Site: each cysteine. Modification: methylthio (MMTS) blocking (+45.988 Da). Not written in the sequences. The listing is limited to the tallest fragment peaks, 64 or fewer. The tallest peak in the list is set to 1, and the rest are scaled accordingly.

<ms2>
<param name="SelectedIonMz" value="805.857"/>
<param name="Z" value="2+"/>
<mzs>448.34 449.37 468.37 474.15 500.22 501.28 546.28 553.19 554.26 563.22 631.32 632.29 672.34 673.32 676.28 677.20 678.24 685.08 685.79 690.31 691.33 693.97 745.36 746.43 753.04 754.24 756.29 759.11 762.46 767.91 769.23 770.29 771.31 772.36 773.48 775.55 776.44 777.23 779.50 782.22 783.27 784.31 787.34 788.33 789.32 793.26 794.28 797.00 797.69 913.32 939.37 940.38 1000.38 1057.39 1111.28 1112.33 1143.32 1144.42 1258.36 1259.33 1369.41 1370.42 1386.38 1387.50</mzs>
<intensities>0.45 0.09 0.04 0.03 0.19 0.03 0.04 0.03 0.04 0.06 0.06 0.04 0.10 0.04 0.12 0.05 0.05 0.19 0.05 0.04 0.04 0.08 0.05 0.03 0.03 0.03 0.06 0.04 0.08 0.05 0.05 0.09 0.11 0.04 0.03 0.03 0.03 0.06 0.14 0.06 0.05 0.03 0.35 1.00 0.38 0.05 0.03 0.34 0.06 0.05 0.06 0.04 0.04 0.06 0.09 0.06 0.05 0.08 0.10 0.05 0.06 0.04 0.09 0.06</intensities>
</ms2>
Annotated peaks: y4 500.22; y4 M+1 501.28; b5 554.26; y6 672.34; y6 M+1 673.32; y13 2+ 693.97; b8-H2O 793.26; precursor-H2O 2+ 797.00; y8 913.32; b9 939.37; b9 M+1 940.38; y9 1000.38; y10 1057.39; b11 1111.28; b11 M+1 1112.33; y11 1144.42; y12 1258.36; y12 M+1 1259.33; y13-NH3 1369.41; y13-NH3 M+1 1370.42; y13 1386.38; y13 M+1 1387.50
Peptide call: SHQNSGSIQGN[Deamidated]GHMR, 98%
Elemental formula: C62H99N25O24S
Theoretical neutral mass: 1609.7016 Da
Matched intensity: 29%
Source protein: K Homology domain-containing protein (BEMITA_LOCUS978, A0A9P0EW62)
Species: Bemisia tabaci

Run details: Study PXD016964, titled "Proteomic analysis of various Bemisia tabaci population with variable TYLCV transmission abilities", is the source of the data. The sample analysed here came from Bemisia tabaci. Recorded for this sample: material: whole adult insects; medium: cotton seedlings. Digest: trypsin. Mass spectrometer used: LTQ Orbitrap Velos. MS2 resolution: low (0.5 m/z tolerance).